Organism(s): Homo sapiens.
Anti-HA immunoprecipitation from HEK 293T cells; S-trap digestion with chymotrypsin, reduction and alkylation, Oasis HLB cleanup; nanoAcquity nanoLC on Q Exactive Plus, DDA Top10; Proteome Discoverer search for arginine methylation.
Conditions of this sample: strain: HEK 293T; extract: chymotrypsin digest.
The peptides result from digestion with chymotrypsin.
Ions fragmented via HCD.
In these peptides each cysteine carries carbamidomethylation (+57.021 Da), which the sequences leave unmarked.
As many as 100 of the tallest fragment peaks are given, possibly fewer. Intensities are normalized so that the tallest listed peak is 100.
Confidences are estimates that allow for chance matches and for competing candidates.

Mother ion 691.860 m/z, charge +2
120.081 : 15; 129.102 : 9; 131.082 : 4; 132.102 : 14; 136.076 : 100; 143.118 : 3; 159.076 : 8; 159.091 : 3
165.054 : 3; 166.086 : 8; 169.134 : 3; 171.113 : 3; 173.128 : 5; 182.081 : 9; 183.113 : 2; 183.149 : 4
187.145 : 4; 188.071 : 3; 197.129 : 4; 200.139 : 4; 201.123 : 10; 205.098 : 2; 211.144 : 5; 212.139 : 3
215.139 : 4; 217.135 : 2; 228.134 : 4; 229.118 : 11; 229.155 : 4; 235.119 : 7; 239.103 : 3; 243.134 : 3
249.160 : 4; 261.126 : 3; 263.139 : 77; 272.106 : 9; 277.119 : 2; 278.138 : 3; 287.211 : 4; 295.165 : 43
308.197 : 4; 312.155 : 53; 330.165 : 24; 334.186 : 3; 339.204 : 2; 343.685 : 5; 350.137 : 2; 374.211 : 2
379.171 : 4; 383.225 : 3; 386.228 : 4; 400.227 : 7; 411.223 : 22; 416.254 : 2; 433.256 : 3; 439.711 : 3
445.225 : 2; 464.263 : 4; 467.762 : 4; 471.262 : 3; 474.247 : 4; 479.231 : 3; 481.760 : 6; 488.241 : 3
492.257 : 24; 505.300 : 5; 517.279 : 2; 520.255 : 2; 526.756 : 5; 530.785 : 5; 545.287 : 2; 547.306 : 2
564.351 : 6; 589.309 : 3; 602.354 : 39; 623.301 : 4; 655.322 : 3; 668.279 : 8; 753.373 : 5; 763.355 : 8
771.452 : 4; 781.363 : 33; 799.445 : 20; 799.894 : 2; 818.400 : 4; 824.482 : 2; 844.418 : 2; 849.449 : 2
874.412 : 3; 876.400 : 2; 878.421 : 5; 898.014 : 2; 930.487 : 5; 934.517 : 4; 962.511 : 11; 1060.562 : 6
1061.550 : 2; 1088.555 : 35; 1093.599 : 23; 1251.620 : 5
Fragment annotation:
132.102	y1 +L
295.165	y2 +Y
505.300	y4 +PL
602.354	y5 +P
1093.599	y10
547.306	y10²⁺
159.076	b2 +AS
668.279	b7
781.363	b8 +L
878.421	b9 +P
439.711	b9²⁺
488.241	b10²⁺ +P
1088.555	b11 +L
1251.620	b12 +Y
272.106	b3-H2O
763.355	b8-H2O
479.231	b10-H2O²⁺
131.082	a2
753.373	a8
1060.562	a11
308.197	int LPP
379.171	int PGSH
471.262	int PPLY
492.257	int PGSHL
589.309	int PGSHLP
136.076	imm(Y)
Rank 1: ASMPGSHLPPLYL (prob. 99%)
Elemental formula: C64H99N15O17S
Calculated mass: 1381.7064 Da
Cleavages seen: 8 of 12
From protein: Protein PRRC2B (PRRC2B, Q5JSZ5)
Protein positions: 1916-1928
Organism: Homo sapiens
Residues whose order the peaks leave open: A1-S2, P4-H7